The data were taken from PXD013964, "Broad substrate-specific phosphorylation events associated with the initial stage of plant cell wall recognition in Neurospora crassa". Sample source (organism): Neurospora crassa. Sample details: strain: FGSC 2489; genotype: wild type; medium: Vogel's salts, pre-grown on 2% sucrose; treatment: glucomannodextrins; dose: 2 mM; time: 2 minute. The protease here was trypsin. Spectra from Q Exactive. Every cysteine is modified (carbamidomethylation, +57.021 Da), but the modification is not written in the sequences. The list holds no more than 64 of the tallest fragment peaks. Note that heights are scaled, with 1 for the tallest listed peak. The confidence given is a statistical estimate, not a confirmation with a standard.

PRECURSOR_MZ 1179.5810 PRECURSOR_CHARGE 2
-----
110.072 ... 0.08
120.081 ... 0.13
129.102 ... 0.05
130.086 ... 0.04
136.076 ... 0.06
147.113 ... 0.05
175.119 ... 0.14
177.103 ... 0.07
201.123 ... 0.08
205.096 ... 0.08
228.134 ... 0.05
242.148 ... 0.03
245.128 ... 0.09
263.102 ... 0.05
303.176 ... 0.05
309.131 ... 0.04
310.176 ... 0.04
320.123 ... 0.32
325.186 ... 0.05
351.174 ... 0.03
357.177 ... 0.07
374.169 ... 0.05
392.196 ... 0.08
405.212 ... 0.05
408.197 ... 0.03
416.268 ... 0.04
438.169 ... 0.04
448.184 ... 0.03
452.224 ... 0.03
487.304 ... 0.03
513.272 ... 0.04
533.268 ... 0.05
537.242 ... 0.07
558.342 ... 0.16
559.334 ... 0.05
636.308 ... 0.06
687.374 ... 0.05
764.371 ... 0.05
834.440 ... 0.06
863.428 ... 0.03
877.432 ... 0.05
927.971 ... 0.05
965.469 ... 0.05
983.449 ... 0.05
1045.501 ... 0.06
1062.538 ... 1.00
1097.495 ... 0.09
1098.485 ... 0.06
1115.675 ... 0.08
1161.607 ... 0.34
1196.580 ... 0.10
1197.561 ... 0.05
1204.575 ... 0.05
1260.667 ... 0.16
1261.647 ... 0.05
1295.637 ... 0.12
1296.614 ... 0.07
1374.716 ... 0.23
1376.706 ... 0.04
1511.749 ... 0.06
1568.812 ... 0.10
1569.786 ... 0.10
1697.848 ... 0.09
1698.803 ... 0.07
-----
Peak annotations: 175.119 is y1; 303.176 is y2; 416.268 is y3; 487.304 is y4; 558.342 is y5; 687.374 is y6; 834.440 is y7; 965.469 is y8; 1062.538 is y9; 1161.607 is y10; 1260.667 is y11; 1374.716 is y12; 1511.749 is y13; 1568.812 is y14; 1697.848 is y15; 205.096 is b2; 320.123 is b3; 983.449 is b10; 1097.495 is b11; 1196.580 is b12; 1295.637 is b13; 1045.501 is y9-NH3; 177.103 is a2; 228.134 is int(AGV); 242.148 is int(LQ); 263.102 is int(FD); 309.131 is int(GHN); 351.174 is int(HNV); 357.177 is int(DIAG); 408.197 is int(GHNV); 438.169 is int(EGHN); 110.072 is imm(H); 120.081 is imm(F)
Candidate: GFDIAGVEGHNVVPMFEAALQR selected as M+1
Assignment confidence: 80%
Runners-up: GFDIAGVEGHN[+0.9840]VVPMFEAALQR, probability 5%; something unlisted, probability 15%
Deamidation and a 13C precursor both add about 1 Da.